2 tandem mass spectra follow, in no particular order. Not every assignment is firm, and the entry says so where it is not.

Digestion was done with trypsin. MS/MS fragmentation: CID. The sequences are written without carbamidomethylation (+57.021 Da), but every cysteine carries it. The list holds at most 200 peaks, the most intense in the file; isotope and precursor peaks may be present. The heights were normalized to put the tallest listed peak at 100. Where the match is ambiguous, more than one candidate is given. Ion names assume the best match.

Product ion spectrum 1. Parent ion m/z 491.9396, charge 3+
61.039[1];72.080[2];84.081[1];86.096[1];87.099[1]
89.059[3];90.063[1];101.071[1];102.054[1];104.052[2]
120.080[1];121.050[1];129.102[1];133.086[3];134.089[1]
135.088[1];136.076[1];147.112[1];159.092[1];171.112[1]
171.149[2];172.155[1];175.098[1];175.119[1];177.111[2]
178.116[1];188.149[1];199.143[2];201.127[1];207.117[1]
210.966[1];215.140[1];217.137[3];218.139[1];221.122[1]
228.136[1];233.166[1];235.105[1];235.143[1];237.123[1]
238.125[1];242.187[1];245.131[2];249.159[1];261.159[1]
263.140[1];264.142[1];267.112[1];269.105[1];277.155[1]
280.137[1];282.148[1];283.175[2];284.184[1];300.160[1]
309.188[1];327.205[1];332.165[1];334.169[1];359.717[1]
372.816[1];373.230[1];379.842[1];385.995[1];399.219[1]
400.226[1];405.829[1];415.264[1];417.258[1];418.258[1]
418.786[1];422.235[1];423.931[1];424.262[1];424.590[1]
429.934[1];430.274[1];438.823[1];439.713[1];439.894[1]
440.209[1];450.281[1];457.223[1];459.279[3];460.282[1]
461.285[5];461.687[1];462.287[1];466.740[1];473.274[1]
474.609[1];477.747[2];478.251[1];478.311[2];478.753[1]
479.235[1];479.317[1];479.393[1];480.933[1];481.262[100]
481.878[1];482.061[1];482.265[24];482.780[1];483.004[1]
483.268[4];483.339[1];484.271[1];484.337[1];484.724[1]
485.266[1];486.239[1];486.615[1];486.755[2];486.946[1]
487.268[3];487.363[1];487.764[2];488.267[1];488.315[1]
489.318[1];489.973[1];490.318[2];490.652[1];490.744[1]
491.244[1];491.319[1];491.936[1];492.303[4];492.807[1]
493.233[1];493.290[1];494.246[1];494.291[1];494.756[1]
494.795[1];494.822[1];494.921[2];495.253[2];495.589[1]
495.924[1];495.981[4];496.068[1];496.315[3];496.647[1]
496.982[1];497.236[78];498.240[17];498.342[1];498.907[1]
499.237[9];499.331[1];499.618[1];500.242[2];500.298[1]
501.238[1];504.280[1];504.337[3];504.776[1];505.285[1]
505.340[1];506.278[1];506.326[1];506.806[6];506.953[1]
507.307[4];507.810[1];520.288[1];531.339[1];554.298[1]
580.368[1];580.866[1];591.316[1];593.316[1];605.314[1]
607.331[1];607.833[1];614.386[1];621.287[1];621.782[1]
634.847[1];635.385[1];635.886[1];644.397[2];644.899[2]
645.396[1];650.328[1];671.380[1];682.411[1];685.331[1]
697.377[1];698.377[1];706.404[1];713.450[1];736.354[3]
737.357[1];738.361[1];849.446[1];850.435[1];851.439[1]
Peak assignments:
ion	m/z
K-NH3 immonium	84.081
L/I immonium	86.096
Q immonium	101.071
E immonium	102.054
y1-H2O	129.102
y1	147.112
b2	228.136
y2	261.159
y3	417.258
y4-NH3	487.268
y4-NH3 M+1	488.267
prec^3	491.936
y9-NH3^2	494.756
y4	504.280
y4 M+1	505.285
y5	591.316
b11^2	607.331
b11^2 M+1	607.833
y12-H2O^2	671.380
Rank 1: NLIQLTAESSRNK
Estimated confidence: toss-up, 45%

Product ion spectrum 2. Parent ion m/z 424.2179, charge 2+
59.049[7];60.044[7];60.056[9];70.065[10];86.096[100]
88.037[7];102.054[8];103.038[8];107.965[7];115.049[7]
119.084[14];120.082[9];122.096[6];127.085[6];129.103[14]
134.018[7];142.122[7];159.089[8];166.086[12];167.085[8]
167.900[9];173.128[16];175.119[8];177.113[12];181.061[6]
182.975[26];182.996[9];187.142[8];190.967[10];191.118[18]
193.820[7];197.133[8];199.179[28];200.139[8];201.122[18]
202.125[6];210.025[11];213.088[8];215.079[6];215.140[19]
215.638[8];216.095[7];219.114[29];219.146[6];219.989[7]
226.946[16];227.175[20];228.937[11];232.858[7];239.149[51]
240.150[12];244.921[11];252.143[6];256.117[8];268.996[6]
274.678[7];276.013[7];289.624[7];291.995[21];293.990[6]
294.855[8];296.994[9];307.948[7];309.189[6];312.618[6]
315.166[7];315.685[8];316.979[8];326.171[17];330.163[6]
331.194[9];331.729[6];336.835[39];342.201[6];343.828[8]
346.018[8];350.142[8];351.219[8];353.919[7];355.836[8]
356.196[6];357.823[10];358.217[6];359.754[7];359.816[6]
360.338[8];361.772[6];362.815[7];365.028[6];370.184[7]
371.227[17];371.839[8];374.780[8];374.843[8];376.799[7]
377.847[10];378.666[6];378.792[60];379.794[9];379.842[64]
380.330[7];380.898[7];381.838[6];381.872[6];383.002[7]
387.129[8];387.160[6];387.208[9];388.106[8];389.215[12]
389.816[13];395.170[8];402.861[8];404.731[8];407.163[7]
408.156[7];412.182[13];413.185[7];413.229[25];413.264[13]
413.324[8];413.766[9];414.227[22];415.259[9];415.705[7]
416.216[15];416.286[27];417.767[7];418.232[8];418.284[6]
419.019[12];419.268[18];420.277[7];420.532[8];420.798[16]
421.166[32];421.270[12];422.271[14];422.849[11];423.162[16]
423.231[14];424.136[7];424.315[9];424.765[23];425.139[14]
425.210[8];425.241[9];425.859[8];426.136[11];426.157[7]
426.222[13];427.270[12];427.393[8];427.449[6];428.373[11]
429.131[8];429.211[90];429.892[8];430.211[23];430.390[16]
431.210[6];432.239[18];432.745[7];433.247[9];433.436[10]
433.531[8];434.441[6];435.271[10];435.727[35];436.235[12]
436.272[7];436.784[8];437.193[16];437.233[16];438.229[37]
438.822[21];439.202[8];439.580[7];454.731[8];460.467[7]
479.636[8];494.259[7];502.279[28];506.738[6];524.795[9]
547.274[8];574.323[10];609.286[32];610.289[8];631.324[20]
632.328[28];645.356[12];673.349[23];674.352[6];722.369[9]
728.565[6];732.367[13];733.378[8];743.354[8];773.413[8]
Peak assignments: none
Rank 1: unassigned